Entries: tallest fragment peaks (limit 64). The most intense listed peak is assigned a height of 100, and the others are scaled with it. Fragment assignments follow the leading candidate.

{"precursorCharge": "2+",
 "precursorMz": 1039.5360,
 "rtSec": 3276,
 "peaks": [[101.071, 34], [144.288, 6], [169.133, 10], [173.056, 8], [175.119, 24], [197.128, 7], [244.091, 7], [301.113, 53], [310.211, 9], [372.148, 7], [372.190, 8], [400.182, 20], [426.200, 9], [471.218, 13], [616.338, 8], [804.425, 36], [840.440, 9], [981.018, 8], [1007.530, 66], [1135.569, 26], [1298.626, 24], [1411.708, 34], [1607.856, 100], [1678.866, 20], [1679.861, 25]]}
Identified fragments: 175.119 is y1 +R, 1007.530 is y8, 1135.569 is y9 +Q, 1298.626 is y10 +Y, 1411.708 is y11 +L, 1607.856 is y13 +PV, 804.425 is y13(2+), 1678.866 is y14 +A, 173.056 is b2 +GD, 301.113 is b3 +Q, 400.182 is b4 +V, 471.218 is b5 +A, 169.133 is internal PV-28, 197.128 is internal PV, 244.091 is internal DQ, 310.211 is internal PVL, 101.071 is imm(Q), 1679.861 is y14 iso1
Rank 1: GDQVAPVLYQPH[Carbamidomethyl]LEALDR
Confidence: 40%
Runners-up: GDQVAPVLYQPHLEALD[Carbamidomethyl]R [20%]; GDQVAPVLYQPHLE[Carbamidomethyl]ALDR [15%]
Same sequence; the site is what is uncertain.

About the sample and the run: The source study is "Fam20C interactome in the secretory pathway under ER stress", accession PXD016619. Organism: Homo sapiens. The study asks how the secretory pathway kinase Fam20C acts during ER stress. HepG2 cells expressing FLAG-tagged Fam20C were treated with DMSO or thapsigargin, and Fam20C-interacting proteins were immunoprecipitated and identified by LC-MS/MS. PDI immunoprecipitates were also analysed to map phosphorylation sites. Anti-FLAG immunoprecipitation from HepG2 lysates, SDS-PAGE, in-gel trypsin digestion; nano-LC on C18 column, Q Exactive, data-dependent top-20 HCD, positive mode. Sample details: strain: HepG2; material: cells; genotype: FLAG-tagged Fam20C overexpression; extract: anti-FLAG immunoprecipitation, in-gel digest. Proteins were proteolysed with trypsin. Fragmentation was carried out by HCD, with Q Exactive as the instrument.